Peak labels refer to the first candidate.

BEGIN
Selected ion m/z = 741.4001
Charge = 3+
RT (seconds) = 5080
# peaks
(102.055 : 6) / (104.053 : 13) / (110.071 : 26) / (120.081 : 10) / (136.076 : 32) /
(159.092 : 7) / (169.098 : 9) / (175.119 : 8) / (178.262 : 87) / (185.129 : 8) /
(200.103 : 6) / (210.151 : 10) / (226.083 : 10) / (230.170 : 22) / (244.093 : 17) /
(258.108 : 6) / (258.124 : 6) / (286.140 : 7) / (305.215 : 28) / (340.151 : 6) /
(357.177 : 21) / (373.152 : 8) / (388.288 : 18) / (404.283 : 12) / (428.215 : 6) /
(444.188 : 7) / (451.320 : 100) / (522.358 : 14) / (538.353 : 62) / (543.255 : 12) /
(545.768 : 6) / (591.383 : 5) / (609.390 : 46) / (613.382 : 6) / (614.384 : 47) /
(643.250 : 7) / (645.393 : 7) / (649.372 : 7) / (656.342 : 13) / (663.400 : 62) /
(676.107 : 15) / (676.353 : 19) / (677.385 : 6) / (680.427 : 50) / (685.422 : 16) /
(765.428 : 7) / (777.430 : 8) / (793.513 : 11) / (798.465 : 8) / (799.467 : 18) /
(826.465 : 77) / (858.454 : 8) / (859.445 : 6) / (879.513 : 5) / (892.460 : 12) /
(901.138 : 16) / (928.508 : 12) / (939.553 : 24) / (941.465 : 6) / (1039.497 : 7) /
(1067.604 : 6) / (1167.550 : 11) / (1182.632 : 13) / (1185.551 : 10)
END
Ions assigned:
- y1 +K(+304.21), 451.32
- y2 +S, 538.35
- y3 +A, 609.39
- y4 +A, 680.43
- y5 +L, 793.51
- b2 +WA, 258.12
- b3 +D, 373.15
- b4 +A, 444.19
- b5 +V, 543.26
- b6 +I, 656.34
- b13, 1185.55
- y3-H2O, 591.38
- y4-NH3, 663.40
- b13-H2O, 1167.55
- AAG internal, 200.10
- ADA internal, 258.11
- DAV internal, 286.14
- ADAV internal, 357.18
- immonium M, 104.05
- immonium W, 159.09
- tag ion, 305.22
Suggested sequence: WADAVIAAGGDGTMLLAASK(+304.21)
Posterior probability: 0.99
PTMs: a TMTpro tag on K20; Chemical formula: C92[13C]7H161N23[15N]2O30S; Monoisotopic mass: 2221.1737 Da; Precursor mass error: +2.1 ppm; Bonds covered: 11 of 19; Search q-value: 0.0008; Protein: NAD kinase 2, mitochondrial (Nadk2, Q8C5H8); Position in protein: 139-158; Protein's organism: Mus musculus; Observed mass: 2221.178 Da

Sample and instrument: Organism(s): Mus musculus. Experimental condition: material: heart. Protease for the digest: trypsin. Instrument and fragmentation method: Orbitrap Fusion Lumos, HCD.